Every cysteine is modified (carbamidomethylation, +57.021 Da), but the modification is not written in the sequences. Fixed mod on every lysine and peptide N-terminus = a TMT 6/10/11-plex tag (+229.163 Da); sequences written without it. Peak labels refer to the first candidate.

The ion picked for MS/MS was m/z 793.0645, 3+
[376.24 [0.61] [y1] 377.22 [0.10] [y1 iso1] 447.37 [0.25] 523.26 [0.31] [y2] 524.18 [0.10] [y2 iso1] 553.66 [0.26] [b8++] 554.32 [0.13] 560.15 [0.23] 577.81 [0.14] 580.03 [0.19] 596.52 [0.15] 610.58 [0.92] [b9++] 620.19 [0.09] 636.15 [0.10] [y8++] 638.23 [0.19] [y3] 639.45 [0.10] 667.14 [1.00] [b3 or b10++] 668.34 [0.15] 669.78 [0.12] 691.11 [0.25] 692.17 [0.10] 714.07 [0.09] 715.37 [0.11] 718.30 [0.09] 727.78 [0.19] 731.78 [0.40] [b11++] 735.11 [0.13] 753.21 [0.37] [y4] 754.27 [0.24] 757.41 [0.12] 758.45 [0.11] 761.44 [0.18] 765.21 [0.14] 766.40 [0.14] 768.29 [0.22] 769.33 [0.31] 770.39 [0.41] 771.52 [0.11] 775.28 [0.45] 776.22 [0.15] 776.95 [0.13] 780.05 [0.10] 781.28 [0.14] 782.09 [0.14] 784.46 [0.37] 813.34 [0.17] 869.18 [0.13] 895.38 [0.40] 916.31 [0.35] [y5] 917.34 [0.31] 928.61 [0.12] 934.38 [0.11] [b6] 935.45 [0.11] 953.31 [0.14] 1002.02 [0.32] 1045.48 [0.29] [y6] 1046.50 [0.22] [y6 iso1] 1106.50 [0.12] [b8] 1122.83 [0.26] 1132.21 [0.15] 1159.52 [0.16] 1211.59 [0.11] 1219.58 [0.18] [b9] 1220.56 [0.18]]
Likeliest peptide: CYNPGLDGIIEYDDFK
Chance of being right: 99%
PTMs: only the fixed ones; Molecular formula: C102[13C]8H163N21[15N]2O33S; Calculated mass: 2376.1713 Da; Precursor error: +0.1 ppm; Matched intensity: 40%; From protein: Nuclear factor NF-kappa-B p100 subunit (NFKB2, Q00653); Position in protein: 4-19; Precursor neutral mass: 2376.172 Da; Order taken from the database: C1-L6, D7-G8

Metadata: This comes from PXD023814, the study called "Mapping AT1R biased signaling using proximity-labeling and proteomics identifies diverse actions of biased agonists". Sample origin: Homo sapiens. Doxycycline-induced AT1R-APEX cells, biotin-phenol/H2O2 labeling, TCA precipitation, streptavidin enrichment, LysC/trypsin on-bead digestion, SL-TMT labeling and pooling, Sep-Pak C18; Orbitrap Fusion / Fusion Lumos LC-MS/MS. Recorded for this sample: material: cells (streptavidin-enriched proximity-labeled proteins); genotype: doxycycline-inducible AT1R-APEX overexpression; extract: biotin-streptavidin enrichment; method: TMT multiplexed labeling, Orbitrap. The protease here was trypsin. Frag. method: CID. MS2 resolution: low (0.5 m/z tolerance).